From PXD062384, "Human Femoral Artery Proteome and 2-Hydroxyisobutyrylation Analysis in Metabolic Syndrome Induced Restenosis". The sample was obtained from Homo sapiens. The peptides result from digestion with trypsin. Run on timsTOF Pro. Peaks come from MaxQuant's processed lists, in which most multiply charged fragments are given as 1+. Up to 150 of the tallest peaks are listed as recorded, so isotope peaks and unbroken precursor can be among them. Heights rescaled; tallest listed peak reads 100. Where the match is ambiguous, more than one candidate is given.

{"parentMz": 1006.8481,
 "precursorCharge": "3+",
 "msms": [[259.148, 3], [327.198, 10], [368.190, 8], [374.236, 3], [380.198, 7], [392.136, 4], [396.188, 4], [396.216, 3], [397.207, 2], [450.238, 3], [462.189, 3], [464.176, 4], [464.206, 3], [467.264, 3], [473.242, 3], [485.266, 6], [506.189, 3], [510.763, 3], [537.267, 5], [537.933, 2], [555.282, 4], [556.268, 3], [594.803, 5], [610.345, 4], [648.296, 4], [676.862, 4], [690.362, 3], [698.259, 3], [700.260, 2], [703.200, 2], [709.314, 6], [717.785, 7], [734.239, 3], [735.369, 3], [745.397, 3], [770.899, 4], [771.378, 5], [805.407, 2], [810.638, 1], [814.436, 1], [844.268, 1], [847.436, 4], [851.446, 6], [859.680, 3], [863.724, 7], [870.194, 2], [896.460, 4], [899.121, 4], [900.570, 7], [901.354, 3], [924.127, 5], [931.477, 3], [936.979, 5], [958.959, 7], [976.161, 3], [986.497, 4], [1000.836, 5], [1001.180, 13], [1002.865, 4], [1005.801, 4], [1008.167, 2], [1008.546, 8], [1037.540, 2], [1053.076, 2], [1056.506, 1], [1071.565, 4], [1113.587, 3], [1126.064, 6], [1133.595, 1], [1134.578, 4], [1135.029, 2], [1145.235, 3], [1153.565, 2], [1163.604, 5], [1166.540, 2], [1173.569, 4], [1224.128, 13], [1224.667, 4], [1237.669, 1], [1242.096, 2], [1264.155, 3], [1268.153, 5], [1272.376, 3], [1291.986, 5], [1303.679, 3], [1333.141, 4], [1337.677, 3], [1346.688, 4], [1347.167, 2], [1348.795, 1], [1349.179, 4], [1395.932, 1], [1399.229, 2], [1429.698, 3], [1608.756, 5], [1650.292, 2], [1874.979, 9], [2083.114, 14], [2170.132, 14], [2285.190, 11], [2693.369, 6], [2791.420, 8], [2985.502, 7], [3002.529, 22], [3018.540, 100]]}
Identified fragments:
| m/z | ion |
|---|---|
| 610.345 | y5 |
| 1037.540 | y9 |
| 936.979 | y17 2+ |
| 2083.114 | y19 |
| 2170.132 | y20 |
| 1224.128 | y22 2+ |
| 1346.688 | y25 2+ |
| 2791.420 | y26 |
| 327.198 | b3 |
| 485.266 | b5 |
| 735.369 | b7 |
| 510.763 | y9-NH3 2+ |
| 1133.595 | y10-NH3 |
| 1337.677 | y25-H2O 2+ |
| 396.216 | b4-H2O |
| 397.207 | b4-NH3 |
| 467.264 | b5-H2O |
| 555.282 | b6-NH3 |
| 1000.836 | parent-H2O 3+ |
| 1001.180 | parent-NH3 3+ |
| 3018.540 | parent |
Top hit: QVVSASYNSPIGLYSTSNIQDALHGQLR, 0.90
Chemical formula: C131H208N38O44; Theoretical neutral mass: 3017.5207 Da; Precursor mass error: +0.6 ppm; Share of listed intensity explained: 39%; Cleavages seen: 10 of 27